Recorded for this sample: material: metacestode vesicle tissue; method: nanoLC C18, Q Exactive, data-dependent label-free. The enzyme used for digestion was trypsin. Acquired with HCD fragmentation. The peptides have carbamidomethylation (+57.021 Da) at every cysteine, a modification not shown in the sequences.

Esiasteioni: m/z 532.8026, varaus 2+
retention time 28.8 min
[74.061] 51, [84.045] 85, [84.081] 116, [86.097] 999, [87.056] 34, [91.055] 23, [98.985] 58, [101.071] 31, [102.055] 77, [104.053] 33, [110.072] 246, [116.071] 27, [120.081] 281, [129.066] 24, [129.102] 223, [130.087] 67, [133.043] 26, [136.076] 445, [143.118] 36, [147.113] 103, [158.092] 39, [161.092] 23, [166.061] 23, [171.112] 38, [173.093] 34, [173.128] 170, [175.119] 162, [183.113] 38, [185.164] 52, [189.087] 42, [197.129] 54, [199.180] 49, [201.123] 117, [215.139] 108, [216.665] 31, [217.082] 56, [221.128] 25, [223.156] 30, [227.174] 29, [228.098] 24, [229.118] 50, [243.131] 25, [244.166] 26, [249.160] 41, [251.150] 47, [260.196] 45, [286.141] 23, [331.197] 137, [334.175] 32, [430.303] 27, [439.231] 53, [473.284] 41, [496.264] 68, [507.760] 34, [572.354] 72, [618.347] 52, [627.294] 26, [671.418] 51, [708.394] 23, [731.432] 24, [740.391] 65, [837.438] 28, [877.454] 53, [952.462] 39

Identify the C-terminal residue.
Lysine, written K.

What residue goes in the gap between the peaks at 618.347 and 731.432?
The gap amounts to 113.085; the matching residue is leucine or isoleucine (L/I) at residue mass 113.084.

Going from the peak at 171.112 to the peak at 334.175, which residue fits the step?
Here the gap is 163.063, a match for tyrosine (Y) with its residue mass of 163.063.

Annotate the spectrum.
- y1, 147.113
- y3, 331.197
- y6, 618.347
- y7, 731.432
- b2, 171.112
- b3, 334.175
- y1-H2O, 129.102
- y1-NH3, 130.087
- a2, 143.118
- imm. K-NH3, 84.081
- imm. L/I, 86.097
- imm. Y, 136.076

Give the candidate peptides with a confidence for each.
LGYLSSLPSK
How sure: very high, 99%
Could also be: nothing close

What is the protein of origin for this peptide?
Vacuolar protein sorting-associated protein 51 homolog (EmuJ_000700220, A0A068Y4R1), residues 152 to 161.

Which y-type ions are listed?
y1, y3, y6 and y7.

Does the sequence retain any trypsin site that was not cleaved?
Zero missed sites.

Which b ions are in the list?
b2 and b3.